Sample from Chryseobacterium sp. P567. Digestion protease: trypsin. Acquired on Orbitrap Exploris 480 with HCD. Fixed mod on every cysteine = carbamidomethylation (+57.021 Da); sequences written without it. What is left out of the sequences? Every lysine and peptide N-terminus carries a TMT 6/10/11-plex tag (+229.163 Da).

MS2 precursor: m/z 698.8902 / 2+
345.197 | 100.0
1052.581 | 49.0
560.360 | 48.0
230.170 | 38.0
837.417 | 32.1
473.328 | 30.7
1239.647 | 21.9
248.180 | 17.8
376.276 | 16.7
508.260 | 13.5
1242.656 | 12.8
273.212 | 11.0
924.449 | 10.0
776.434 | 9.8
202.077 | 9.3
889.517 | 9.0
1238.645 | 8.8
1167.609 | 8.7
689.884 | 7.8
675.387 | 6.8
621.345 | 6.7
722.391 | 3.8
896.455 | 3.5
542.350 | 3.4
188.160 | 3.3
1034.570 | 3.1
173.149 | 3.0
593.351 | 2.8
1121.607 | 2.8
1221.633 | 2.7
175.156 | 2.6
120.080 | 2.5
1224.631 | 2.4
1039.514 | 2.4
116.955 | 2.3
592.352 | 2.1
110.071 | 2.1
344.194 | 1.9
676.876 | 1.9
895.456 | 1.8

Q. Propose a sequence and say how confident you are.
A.
#1 N[Deamidated]YLTDSPK 0.99

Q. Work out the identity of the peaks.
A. 230.17 is cleaved tag | 345.20 is b1 | 376.28 is y1 | 473.33 is y2 | 508.26 is b2 | 542.35 is y3-H2O | 560.36 is y3 | 593.35 is a3 | 621.35 is b3 | 675.39 is y4 | 689.88 is precursor-H2O++ | 722.39 is b4 | 776.43 is y5 | 837.42 is b5 | 889.52 is y6 | 896.46 is a6 | 924.45 is b6 | 1034.57 is y7-H2O | 1052.58 is y7

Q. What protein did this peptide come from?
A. Bulb-type lectin domain-containing protein (EU348_09975, A0A411DMD8, Chryseobacterium indologenes), residues 112 to 119.

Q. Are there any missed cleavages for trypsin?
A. It has none.

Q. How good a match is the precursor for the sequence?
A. Theory gives m/z 698.8898; the error is then +0.5 ppm.